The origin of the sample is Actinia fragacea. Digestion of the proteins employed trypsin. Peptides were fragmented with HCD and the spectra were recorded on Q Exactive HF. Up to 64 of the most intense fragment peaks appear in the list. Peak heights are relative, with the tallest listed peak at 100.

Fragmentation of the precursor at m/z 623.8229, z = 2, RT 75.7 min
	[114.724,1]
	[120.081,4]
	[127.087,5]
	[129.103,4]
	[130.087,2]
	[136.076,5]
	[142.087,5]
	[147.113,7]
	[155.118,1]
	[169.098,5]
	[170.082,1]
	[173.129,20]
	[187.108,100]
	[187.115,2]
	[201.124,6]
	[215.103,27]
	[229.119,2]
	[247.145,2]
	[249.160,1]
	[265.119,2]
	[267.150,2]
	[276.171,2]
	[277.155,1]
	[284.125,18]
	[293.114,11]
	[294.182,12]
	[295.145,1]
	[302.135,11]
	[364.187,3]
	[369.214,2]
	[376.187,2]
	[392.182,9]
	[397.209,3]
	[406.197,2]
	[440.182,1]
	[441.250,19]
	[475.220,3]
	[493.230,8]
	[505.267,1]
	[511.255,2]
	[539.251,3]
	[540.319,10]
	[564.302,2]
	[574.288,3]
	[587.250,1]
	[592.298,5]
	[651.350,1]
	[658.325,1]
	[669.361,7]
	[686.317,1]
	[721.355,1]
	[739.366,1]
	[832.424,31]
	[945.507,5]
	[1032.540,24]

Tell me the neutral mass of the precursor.
Take the m/z, subtract 1.00728, multiply what remains by 2, and you get 1245.631 Da.

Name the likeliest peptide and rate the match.
DVSIYEVFFK
Conf.: secure, 99%
Could also be: nothing close

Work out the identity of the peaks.
y1 at 147.11, y2 at 294.18, y3 at 441.25, y4 at 540.32, y5 at 669.36, y6 at 832.42, y7 at 945.51, y8 at 1032.54, b2 at 215.10, b3 at 302.14, y1-H2O at 129.10, y1-NH3 at 130.09, y2-H2O at 276.17, y2-NH3 at 277.16, y5-H2O at 651.35, b3-H2O at 284.13, b4-H2O at 397.21, a2 at 187.11, SI-CO internal at 173.13, SI internal at 201.12, EV internal at 229.12, VF internal at 247.15, YE-CO internal at 265.12, FF-CO internal at 267.15, YE internal at 293.11, FF internal at 295.15, SIY internal at 364.19, EVF internal at 376.19, YEV internal at 392.18, IYE internal at 406.20, SIYE internal at 493.23, IYEV internal at 505.27, YEVF internal at 539.25, F immonium at 120.08, Y immonium at 136.08

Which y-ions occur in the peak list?
y1, y2, y3, y4, y5, y6, y7 and y8.